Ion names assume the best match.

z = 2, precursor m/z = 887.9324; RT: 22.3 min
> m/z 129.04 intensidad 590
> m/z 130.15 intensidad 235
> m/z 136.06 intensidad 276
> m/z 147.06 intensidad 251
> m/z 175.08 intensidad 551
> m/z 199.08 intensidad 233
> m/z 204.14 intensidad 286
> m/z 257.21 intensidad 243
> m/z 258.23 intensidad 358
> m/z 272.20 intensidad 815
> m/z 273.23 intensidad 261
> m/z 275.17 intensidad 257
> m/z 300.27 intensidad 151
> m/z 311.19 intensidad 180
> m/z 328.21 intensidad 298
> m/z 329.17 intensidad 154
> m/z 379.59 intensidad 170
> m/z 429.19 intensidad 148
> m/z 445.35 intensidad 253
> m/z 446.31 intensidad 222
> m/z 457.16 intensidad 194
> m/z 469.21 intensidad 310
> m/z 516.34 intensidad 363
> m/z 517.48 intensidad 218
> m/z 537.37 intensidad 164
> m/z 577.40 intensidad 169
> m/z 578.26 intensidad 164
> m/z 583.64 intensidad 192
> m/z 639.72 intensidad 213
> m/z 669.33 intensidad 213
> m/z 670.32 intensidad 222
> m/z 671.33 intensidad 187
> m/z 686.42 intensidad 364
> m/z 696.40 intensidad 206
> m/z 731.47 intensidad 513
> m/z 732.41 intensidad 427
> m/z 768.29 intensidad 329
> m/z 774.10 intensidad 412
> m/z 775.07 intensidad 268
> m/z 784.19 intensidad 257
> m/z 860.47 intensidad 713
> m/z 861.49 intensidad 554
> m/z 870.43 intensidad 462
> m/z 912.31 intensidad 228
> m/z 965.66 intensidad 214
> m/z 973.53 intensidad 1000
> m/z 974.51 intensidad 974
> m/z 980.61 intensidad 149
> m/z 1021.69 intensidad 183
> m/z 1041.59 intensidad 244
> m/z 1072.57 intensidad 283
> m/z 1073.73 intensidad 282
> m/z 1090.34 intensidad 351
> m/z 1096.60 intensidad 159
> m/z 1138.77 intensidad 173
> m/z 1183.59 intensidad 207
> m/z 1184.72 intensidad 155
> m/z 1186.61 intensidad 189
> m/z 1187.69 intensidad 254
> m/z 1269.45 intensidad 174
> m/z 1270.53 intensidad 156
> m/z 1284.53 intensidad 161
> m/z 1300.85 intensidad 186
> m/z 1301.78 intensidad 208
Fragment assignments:
129.04,y1-18
147.06,y1
257.21,y2-18
275.17,y2
328.21,b4-18
445.35,y4
457.16,b5-18
516.34,y5
731.47,y7
860.47,y8
973.53,y9
1072.57,y10
1186.61,y11
Rank 1: SNGSENNVLESQAGIQK
How sure: almost certain, 99%
Mass error: +0.5 ppm | Matched intensity: 27% | Bonds covered: 9 of 16 | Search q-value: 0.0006 | Protein match: Glutamate receptor ionotropic, delta-2 (Grid2, Q61625) | Protein positions: 715-731 | Protein's organism: Mus musculus

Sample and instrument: The sample derives from Mus musculus. Experimental condition: strain: Swiss; material: brain synaptic membrane fraction; time: postnatal day 15; extract: immunoprecipitation, on-bead tryptic digest. Protein cleavage by trypsin. Instrument: Orbitrap Fusion Lumos, HCD. The fragment scans are low resolution (about ±0.5 m/z).